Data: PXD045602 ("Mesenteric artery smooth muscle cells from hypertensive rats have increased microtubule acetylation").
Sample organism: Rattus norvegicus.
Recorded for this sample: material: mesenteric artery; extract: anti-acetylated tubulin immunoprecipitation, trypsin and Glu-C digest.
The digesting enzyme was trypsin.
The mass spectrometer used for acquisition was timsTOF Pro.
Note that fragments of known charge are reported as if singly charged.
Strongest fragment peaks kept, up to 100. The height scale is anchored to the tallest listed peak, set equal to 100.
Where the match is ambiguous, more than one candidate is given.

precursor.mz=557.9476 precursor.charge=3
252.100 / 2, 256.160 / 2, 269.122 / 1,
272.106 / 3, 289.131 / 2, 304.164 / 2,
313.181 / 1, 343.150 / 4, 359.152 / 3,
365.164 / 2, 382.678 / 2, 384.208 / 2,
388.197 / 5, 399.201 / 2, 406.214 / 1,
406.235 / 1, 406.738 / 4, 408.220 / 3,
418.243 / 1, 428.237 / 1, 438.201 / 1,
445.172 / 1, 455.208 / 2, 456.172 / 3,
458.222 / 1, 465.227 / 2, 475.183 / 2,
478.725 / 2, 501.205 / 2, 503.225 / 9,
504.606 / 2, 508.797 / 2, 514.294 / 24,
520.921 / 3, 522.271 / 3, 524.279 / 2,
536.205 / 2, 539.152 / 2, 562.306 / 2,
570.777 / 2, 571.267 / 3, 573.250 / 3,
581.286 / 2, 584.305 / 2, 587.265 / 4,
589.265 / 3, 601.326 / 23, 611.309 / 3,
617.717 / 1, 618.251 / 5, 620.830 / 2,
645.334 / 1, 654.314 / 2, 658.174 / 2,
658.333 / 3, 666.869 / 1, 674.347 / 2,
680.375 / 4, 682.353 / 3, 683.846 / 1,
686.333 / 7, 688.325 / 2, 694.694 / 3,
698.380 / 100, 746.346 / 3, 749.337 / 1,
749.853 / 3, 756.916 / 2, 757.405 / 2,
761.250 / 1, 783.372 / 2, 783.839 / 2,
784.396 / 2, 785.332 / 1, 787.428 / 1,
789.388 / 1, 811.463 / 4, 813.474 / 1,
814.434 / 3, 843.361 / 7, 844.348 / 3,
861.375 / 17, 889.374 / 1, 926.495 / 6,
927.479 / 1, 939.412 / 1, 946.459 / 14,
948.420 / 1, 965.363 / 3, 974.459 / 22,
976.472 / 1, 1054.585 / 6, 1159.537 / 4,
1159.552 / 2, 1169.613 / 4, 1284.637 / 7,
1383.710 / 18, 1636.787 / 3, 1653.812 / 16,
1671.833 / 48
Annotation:
m/z 304.164: y2
m/z 514.294: y4
m/z 601.326: y5
m/z 698.380: y6
m/z 811.463: y7
m/z 406.235: y7^2+
m/z 926.495: y8
m/z 1054.585: y9
m/z 1169.613: y10
m/z 1284.637: y11
m/z 1383.710: y12
m/z 504.606: y13^3+
m/z 289.131: b2
m/z 388.197: b3
m/z 503.225: b4
m/z 618.251: b5
m/z 746.346: b6
m/z 861.375: b7
m/z 974.459: b8
m/z 584.305: y5-NH3
m/z 680.375: y6-H2O
m/z 683.846: y12-NH3^2+
m/z 272.106: b2-NH3
m/z 365.164: b6-NH3^2+
m/z 843.361: b7-H2O
m/z 844.348: b7-NH3
m/z 478.725: b8-H2O^2+
m/z 571.267: b10-NH3^2+
m/z 946.459: a8
m/z 1671.833: prec
m/z 359.152: int N(+0.98)N(+0.98)K
m/z 458.222: int KVN(+0.98)N(+0.98)
Leading candidate: C(+57.02)KVN(+0.98)N(+0.98)KDLPSPIER - confident
Formula: C70H118N20O25S
Error: -5.3 ppm
Matched intensity: 69%
Cleavages seen: 11 of 13
Observed mass: 1670.821 Da
Residues whose order the peaks leave open: P11-I12, E13-R14